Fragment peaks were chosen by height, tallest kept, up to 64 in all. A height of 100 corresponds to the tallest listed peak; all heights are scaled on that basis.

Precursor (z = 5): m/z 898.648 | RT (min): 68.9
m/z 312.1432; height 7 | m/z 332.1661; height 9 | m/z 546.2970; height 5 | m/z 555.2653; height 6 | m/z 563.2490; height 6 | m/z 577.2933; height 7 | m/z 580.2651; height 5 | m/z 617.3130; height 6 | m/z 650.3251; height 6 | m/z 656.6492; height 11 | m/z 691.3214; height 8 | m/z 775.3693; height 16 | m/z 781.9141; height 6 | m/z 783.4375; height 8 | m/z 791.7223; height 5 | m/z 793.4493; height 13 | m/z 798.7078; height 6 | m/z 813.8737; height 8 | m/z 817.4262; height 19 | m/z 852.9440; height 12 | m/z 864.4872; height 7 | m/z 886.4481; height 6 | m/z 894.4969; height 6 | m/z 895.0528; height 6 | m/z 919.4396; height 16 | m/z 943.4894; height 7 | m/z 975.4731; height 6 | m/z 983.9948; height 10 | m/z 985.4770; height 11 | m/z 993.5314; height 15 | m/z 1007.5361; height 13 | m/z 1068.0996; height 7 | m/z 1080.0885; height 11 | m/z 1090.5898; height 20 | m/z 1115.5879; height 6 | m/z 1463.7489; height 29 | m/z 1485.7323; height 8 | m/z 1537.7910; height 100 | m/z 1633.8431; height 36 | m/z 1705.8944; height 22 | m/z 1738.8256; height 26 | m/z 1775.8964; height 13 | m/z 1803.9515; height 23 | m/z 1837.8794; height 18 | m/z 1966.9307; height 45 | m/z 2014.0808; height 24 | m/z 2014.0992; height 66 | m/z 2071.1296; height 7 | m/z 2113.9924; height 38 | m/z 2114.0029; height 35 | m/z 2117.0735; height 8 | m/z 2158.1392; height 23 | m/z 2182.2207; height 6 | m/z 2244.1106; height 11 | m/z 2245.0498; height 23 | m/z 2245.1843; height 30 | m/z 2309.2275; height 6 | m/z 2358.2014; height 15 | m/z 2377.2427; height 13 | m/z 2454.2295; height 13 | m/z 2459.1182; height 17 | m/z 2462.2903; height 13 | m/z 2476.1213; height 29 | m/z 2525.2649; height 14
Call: FYEVHAERPFYGELVEFMSSGPIVAAVLEKDNAVEDFRK (fairly confident)
Intensity explained: 49%; Bonds covered: 13 of 38; Source protein: Nucleoside diphosphate kinase (ndk, A0A3M7TFE8); Protein's organism: Chryseobacterium nematophagum; Order not shown by the fragments: F1-L14, P22-I23, L28-K39
Peak assignments: 1463.7489 y12, 781.9141 y13^2, 1633.8431 y14, 817.4262 y14^2, 852.9440 y15^2, 1803.9515 y16, 2014.0992 y18, 1007.5361 y18^2, 2071.1296 y19, 2158.1392 y20, 2245.1843 y21, 1738.8256 b14, 1837.8794 b15, 919.4396 b15^2, 1966.9307 b16, 2114.0029 b17, 2245.0498 b18, 2476.1213 b21, 2358.2014 y22-H2O, 975.4731 b16-NH3^2, 2459.1182 b21-NH3, 895.0528 prec-H2O^5

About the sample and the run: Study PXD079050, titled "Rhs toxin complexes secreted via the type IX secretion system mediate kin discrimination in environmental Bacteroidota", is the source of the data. Origin (species): Chryseobacterium nematophagum. Recorded for this sample: material: culture supernatant (secreted proteins); genotype: wild type; time: overnight culture; extract: TCA precipitation. Digestion was done with trypsin. The experiment used timsTOF HT as its mass spectrometer.